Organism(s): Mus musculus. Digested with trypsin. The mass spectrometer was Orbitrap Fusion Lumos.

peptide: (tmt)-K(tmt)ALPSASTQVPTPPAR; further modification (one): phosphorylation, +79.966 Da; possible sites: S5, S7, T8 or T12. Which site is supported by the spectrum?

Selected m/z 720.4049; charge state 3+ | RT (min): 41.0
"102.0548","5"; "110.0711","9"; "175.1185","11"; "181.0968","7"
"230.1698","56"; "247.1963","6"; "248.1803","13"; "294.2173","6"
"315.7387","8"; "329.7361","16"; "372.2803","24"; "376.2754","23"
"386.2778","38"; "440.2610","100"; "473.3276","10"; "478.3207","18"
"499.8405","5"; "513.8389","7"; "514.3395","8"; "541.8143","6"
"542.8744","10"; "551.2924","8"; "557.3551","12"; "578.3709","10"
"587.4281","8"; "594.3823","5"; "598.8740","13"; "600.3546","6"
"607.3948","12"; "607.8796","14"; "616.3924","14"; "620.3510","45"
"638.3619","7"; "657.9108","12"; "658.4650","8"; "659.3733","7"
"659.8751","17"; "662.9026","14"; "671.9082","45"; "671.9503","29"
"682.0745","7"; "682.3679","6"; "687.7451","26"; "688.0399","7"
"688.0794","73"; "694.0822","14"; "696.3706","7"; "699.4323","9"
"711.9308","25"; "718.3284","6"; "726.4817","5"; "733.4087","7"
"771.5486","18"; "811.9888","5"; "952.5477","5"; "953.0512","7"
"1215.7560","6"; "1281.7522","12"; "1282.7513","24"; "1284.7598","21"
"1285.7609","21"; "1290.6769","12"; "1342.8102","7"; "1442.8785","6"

Localization to T12 is in line with b8^2 at 607.8796, b9^2 at 671.9082 and b9 at 1342.8102; localization to T8 is not. It is T12, and not S7, that fits b7^2 at 557.3551, b8^2 at 607.8796 and b9^2 at 671.9082. Take b5^2 at 478.3207, b8^2 at 607.8796 and b9^2 at 671.9082: this evidence fits T12 and not S5. With the modification at T12, the peptide reads (tmt)-K(tmt)ALPSASTQVPT(ph)PPAR.

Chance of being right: 99%
Interpreted peaks:
  175.1185 y1
  440.2610 y4
  718.3284 y6
  587.4281 b1
  294.2173 b1^2
  658.4650 b2
  329.7361 b2^2
  771.5486 b3
  386.2778 b3^2
  478.3207 b5^2
  513.8389 b6^2
  557.3551 b7^2
  607.8796 b8^2
  1342.8102 b9
  671.9082 b9^2
  620.3510 y6-H3PO4
  1290.6769 y13-H3PO4
  598.8740 b8-H2O^2
  662.9026 b9-H2O^2
  687.7451 prec-H3PO4^3
  230.1698 intact tag
  514.3395 b6^2 M+1